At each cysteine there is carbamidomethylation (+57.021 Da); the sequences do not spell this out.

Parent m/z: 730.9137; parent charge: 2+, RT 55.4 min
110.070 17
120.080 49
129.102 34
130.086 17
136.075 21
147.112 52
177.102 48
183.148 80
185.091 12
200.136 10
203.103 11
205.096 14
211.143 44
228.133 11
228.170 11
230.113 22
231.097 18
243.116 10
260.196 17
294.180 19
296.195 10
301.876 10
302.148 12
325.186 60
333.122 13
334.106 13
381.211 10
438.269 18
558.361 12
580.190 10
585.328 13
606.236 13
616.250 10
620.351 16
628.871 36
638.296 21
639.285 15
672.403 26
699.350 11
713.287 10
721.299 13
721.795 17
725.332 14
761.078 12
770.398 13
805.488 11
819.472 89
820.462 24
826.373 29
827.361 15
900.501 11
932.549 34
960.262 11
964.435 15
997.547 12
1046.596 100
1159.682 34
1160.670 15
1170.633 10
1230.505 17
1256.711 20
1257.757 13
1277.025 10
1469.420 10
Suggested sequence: GFPLNLFNNLALK
Probability correct: 99%
Competing matches: none
Elemental formula: C70H109N17O17; Monoisotopic mass: 1459.8187 Da; Intensity explained: 57%
Marked peaks:
110.070 17 unknown
120.080 49 imm(F)
129.102 34 y1-H2O+
130.086 17 y1-NH3+
136.075 21 unknown
147.112 52 y1+
177.102 48 a2+
183.148 80 internal-PL-CO
185.091 12 unknown
200.136 10 unknown
203.103 11 unknown
205.096 14 b2+
211.143 44 internal-PL
228.133 11 internal-LN
228.170 11 unknown
230.113 22 unknown
231.097 18 unknown
243.116 10 unknown
260.196 17 y2+
294.180 19 unknown
296.195 10 unknown
301.876 10 unknown
302.148 12 b3+
325.186 60 internal-PLN
333.122 13 unknown
334.106 13 unknown
381.211 10 unknown
438.269 18 internal-PLNL
558.361 12 y5+
580.190 10 unknown
585.328 13 unknown
606.236 13 unknown
616.250 10 unknown
620.351 16 y11-NH3++
628.871 36 y11++
638.296 21 unknown
639.285 15 unknown
672.403 26 y6+
699.350 11 unknown
713.287 10 unknown
721.299 13 unknown
721.795 17 unknown
725.332 14 unknown
761.078 12 unknown
770.398 13 unknown
805.488 11 unknown
819.472 89 y7+
820.462 24 unknown
826.373 29 unknown
827.361 15 unknown
900.501 11 unknown
932.549 34 y8+
960.262 11 unknown
964.435 15 unknown
997.547 12 unknown
1046.596 100 y9+
1159.682 34 y10+
1160.670 15 unknown
1170.633 10 unknown
1230.505 17 unknown
1256.711 20 unknown
1257.757 13 unknown
1277.025 10 unknown
1469.420 10 unknown

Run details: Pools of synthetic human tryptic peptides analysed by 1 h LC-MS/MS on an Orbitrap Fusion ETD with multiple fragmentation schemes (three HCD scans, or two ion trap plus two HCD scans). Conditions of this sample: run type: standard. Fragmentation type: HCD. No biological sample was used; the peptides were synthesised.